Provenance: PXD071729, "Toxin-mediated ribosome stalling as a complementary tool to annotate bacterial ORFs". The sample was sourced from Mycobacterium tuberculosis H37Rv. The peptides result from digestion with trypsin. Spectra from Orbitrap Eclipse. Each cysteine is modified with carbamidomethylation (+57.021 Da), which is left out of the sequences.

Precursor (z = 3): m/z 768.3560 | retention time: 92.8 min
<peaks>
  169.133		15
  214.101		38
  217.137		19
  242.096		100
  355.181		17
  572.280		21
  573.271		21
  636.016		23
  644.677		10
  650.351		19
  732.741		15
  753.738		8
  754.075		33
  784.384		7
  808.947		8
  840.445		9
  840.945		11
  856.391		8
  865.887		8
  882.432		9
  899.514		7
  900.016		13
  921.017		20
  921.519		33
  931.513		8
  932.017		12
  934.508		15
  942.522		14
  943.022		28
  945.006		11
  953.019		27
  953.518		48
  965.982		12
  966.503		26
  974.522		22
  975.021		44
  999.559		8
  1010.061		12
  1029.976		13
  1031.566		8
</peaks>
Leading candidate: not identified